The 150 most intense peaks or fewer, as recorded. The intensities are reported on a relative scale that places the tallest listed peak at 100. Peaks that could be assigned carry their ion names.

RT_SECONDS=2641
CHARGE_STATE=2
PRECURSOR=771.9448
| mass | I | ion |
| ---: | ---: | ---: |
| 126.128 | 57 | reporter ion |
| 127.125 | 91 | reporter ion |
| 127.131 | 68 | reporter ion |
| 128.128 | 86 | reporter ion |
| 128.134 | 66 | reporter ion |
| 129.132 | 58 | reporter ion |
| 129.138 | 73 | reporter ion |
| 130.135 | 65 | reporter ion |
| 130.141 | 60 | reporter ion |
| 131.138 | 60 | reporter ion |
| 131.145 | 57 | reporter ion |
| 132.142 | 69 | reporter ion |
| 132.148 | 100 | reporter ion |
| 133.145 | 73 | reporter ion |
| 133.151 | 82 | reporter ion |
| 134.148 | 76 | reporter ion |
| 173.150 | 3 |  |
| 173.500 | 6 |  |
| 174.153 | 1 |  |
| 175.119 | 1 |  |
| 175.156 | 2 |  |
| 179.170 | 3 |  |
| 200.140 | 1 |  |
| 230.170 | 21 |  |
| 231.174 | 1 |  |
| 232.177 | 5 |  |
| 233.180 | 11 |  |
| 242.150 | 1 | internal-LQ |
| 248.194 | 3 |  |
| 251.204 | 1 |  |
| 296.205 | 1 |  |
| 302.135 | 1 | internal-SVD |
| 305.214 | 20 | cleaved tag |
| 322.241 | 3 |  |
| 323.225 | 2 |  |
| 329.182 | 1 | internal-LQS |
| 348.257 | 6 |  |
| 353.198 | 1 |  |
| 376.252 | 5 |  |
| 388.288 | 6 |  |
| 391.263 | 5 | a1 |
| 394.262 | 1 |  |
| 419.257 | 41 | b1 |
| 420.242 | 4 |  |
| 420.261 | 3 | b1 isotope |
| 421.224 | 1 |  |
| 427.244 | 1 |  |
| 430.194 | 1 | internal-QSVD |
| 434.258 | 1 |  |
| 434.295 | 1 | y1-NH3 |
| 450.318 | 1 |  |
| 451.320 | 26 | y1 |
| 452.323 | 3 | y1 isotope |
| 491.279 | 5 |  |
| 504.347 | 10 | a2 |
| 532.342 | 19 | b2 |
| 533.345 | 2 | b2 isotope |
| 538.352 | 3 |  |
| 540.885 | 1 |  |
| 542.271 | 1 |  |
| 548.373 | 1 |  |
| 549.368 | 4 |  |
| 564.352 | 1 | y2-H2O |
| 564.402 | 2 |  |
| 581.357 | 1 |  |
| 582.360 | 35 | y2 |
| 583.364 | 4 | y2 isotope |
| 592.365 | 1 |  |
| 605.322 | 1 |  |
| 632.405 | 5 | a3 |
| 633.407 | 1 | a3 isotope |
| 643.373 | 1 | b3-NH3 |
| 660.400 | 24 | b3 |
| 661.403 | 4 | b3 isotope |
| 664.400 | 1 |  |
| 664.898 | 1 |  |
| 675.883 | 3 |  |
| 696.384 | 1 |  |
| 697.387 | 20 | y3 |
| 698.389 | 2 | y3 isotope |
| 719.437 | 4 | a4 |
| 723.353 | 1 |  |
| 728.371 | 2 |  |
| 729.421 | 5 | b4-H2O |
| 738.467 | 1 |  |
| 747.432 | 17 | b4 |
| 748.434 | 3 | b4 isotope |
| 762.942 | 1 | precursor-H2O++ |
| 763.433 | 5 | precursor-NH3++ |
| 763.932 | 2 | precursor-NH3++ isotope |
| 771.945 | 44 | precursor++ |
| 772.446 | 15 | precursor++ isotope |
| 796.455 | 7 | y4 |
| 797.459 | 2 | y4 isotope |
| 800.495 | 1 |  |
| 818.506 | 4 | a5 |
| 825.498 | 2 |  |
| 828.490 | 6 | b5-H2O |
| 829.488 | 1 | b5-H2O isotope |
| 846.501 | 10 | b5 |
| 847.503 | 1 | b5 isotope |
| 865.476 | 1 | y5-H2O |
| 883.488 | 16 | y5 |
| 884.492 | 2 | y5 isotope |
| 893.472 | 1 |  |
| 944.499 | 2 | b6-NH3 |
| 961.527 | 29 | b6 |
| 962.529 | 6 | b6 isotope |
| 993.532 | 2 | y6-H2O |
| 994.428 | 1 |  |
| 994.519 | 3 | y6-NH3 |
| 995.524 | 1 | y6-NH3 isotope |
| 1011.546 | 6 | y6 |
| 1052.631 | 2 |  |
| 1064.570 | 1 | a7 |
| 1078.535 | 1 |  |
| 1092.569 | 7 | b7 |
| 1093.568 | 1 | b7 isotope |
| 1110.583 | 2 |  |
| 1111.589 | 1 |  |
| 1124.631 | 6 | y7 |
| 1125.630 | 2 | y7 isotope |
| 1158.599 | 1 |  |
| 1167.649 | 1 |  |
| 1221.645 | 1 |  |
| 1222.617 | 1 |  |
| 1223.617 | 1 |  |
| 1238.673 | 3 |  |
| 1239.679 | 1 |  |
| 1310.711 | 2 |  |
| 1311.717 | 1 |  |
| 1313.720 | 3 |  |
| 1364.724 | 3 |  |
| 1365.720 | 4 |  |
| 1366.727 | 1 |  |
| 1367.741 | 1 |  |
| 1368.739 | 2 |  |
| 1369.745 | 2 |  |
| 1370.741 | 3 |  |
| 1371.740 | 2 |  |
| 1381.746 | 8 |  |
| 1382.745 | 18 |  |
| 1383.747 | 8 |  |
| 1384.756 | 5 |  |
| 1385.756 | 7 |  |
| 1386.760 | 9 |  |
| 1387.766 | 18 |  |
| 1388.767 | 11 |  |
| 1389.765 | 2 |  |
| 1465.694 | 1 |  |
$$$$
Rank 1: [+304.2071]-NLQSVDMK[+304.2071] [0.99]
PTMs: a TMTpro tag on the N-terminus and a TMTpro tag on K8
Calculated mass: 1541.8733 Da
Share of listed intensity explained: 86%
Bonds covered: 7 of 7
Source protein: CD44 antigen (Cd44, P26051)
Species: Rattus norvegicus

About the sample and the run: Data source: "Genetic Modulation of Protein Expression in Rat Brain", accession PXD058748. The sample analysed here came from Rattus norvegicus. enzyme=trypsin. MS instrument: Orbitrap Fusion | fragmentation: HCD.